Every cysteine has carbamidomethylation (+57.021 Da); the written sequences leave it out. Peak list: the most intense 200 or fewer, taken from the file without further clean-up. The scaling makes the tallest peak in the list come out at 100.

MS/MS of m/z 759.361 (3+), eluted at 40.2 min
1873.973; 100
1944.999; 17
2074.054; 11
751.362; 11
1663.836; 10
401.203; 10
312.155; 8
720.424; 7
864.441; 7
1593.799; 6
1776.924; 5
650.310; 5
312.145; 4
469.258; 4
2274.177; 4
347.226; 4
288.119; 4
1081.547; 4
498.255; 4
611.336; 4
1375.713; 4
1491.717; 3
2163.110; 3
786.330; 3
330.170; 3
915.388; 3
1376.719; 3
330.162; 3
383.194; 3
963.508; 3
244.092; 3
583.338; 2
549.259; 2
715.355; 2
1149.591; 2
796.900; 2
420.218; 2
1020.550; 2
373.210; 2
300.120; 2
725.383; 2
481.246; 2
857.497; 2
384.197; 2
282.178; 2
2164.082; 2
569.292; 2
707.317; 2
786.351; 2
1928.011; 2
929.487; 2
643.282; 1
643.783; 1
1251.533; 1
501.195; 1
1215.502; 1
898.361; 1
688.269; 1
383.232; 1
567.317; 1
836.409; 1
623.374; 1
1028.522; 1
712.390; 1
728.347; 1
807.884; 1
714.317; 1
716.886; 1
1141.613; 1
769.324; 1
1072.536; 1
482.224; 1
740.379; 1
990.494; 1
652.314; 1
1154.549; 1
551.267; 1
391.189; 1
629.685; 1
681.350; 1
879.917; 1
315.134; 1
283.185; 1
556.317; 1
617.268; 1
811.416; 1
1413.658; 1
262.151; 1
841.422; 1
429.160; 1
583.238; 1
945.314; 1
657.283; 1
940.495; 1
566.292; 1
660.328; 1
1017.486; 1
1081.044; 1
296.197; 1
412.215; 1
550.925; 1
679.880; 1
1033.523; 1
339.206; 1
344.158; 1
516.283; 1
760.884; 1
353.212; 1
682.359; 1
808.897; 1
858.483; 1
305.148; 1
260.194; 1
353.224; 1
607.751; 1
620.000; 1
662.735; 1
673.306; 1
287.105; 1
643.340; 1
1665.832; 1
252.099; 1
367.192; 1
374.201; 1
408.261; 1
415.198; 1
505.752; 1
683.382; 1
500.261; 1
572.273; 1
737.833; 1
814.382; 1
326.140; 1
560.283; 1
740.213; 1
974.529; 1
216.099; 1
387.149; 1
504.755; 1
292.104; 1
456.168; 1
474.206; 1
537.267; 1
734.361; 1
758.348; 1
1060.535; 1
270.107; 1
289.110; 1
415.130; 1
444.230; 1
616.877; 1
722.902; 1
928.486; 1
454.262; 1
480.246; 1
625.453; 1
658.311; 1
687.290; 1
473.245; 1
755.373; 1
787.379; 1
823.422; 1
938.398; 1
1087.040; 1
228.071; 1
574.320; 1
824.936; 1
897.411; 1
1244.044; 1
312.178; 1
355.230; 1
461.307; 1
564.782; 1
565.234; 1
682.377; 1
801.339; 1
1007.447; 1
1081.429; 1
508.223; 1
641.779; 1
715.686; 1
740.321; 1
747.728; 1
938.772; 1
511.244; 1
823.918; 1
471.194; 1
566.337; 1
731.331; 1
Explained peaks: 420.218 y4+ | 549.259 y5+ +E | 650.310 y6+ +T | 751.362 y7+ +T | 864.441 y8+ +I | 963.508 y9+ +V | 681.350 y13++ | 244.092 b2+ +NE | 315.134 b3+ +A | 501.195 b5+ +GE | 786.351 b7+ +WV | 915.388 b8+ +E | 473.245 y9-H2O++ | 879.917 y16-NH3++ | 769.324 b7-NH3+ | 898.361 b8-NH3+ | 216.099 a2+ | 758.348 a7+
Possible peptides:
1. NEAGEWVEPSDVVITTEGSTR, highly likely, 90%
Matched intensity: 11% | Bonds covered: 11 of 20 | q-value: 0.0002 | Protein: Leucine--tRNA ligase (leuS, B8GW27) | Position in protein: 585-605 | Observed mass: 2275.061 Da | Residues whose order the peaks leave open: N1-E2, G4-E5, W6-V7, P9-V12, G18-R21
Likely co-fragmented peptide: LSEAPIATDQVEYHPYLSLK, 3+, precursor 758.73. Ions: 347.226 y3+ | 401.203 b4+ | 498.255 b5+ | 611.336 b6+ | 623.374 y5+ | 682.377 b7+ | 720.424 y6+ | 1020.550 y8+ | 1149.591 y9+ | 1376.719 y11+ | 1663.836 y14+ | 1776.924 y15+ | 1873.973 y16+ | 1944.999 y17+ | 2074.054 y18+

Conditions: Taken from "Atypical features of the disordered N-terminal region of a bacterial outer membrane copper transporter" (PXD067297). The biological source of the sample is Caulobacter vibrioides NA1000. Digestion: trypsin. MS used: timsTOF Pro.